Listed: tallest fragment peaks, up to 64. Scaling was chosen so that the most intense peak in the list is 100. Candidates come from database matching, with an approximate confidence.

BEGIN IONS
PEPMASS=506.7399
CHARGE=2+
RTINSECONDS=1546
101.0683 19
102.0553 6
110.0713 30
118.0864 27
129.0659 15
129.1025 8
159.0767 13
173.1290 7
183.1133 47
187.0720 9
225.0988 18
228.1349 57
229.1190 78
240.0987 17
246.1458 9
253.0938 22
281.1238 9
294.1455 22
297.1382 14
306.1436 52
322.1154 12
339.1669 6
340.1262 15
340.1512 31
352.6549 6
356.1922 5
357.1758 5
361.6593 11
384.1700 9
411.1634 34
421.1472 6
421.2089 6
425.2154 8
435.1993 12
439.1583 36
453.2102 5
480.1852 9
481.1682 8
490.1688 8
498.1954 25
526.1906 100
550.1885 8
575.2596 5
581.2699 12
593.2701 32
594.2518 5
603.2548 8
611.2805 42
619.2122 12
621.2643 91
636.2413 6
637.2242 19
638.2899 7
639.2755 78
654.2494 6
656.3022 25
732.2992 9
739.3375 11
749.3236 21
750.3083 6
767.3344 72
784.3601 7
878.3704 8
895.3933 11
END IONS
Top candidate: GEDHSIQQV (99%)
Calculated mass: 1011.4621 Da
Matched intensity: 64%
Taxon: Homo sapiens
Ion assignments: 102.0553: immonium E, 110.0713: immonium H, 118.0864: y1, 159.0767: a2, 187.0720: b2, 225.0988: internal HS, 228.1349: y2-H2O, 229.1190: y2-NH3, 246.1458: y2, 253.0938: internal DH, 322.1154: internal DHS-H2O, 340.1262: internal DHS, 356.1922: y6²⁺, 357.1758: y3-NH3, 384.1700: b7²⁺, 411.1634: a4, 421.1472: b4-H2O, 439.1583: b4, 453.2102: internal DHSI, 498.1954: a5, 526.1906: b5, 611.2805: a6, 621.2643: b6-H2O, 639.2755: b6, 739.3375: a7, 749.3236: b7-H2O, 750.3083: b7-NH3, 767.3344: b7, 878.3704: b8-NH3, 895.3933: b8

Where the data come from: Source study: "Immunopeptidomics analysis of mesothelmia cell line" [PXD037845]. Derived from Homo sapiens. Which protease was used? None; the peptides were measured undigested. Analysis was carried out on Orbitrap Fusion.